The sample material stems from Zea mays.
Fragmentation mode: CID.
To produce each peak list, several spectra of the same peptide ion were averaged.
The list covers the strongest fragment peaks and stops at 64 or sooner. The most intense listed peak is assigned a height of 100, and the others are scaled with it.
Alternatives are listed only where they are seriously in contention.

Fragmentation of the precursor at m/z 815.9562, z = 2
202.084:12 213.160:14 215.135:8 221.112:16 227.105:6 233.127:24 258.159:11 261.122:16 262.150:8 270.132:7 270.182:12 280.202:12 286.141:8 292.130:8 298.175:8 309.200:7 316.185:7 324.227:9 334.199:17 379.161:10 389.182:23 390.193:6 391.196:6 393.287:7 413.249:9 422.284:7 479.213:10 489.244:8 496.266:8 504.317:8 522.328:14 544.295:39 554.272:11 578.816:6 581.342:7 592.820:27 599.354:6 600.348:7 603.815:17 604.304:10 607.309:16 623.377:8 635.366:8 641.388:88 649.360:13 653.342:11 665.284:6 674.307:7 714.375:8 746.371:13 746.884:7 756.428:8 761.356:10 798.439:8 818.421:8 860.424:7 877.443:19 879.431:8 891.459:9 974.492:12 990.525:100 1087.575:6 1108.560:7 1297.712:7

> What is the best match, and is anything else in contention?
VLGNKSDYLPPILTT (0.99)

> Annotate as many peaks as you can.
213.16 is b2, 215.14 is LT internal, 221.11 is y2, 270.18 is b3, 316.19 is y3-H2O, 324.23 is PIL internal, 334.20 is y3, 413.25 is LGNK internal, 479.21 is SDYL internal, 522.33 is PPILT internal, 544.30 is b10++, 581.34 is b6-H2O, 592.82 is b11++, 599.35 is b6, 623.38 is y6-H2O, 641.39 is y6, 649.36 is b12++, 714.38 is b7, 756.43 is b14++, 860.42 is b8-NH3, 877.44 is b8, 990.53 is b9, 1087.58 is b10, 1297.71 is b12